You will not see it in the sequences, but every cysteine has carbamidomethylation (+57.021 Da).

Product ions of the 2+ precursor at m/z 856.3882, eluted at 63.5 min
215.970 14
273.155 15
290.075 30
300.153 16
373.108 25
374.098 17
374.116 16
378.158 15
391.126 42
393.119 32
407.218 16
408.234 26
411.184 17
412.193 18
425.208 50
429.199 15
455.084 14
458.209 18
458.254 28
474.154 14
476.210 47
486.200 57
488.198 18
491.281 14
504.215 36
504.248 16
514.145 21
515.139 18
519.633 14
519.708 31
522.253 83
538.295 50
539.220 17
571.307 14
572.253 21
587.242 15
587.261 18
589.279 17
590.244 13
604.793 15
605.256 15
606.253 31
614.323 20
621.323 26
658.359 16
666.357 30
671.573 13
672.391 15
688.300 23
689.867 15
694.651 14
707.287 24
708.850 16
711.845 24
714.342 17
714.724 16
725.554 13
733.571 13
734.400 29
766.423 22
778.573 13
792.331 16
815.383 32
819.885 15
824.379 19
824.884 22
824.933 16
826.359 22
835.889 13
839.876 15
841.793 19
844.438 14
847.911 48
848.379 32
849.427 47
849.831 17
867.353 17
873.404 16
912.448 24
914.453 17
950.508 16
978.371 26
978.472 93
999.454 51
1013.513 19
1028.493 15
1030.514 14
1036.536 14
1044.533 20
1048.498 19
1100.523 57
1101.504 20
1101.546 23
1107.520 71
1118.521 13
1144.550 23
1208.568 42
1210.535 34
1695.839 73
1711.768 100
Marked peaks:
y_4: 522.253
y_5: 621.323
y_6: 734.400
y_7: 849.427
y_8: 978.472
y_9: 1107.520
y_10: 1208.568
y_10²⁺: 604.793
y_12²⁺: 711.845
b_2: 290.075
b_3: 391.126
b_4: 504.215
b_5: 605.256
b_8: 978.371
y_4-CH4SO: 458.254
y_4-H2O: 504.248
b_3-H2O: 373.108
b_4-H2O: 486.200
b_5-H2O: 587.242
precursor: 1711.768
internal EED: 374.116
Peptide matches:
1. CETLTEEDLVDLM(+15.99)K - 99%
Precursor mass error: -4.3 ppm
Matched intensity: 33%
Source protein: Carbonyl reductase (NADPH) (CBR3, Q0VC97)
Protein's organism: Bos taurus
Precursor neutral mass: 1710.762 Da
Order not fixed by the main ion series: C1-E2, D11-K14
Probable second peptide in the scan: ELEGALSTM(+15.99)VQLYSR (2+, m/z 856.92): y_3 425.208, y_4 538.295, y_5 666.357, y_7 912.448

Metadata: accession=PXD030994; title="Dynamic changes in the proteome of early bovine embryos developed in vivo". The sample under study is from Bos taurus. Embryo pools lysed, reduced, alkylated and Trypsin/LysC digested with PreOmics iST kit; one embryo-equivalent (~300 ng) on Aurora C18 nanoLC column, 120 min gradient, timsTOF Pro DDA-PASEF; spectral counting quantification. Sample conditions: strain: Holstein (donor dams); material: pooled embryos; setting: developed in vivo; time: blastocyst. The protein sample was treated with trypsin for digestion. Acquisition instrument: timsTOF Pro.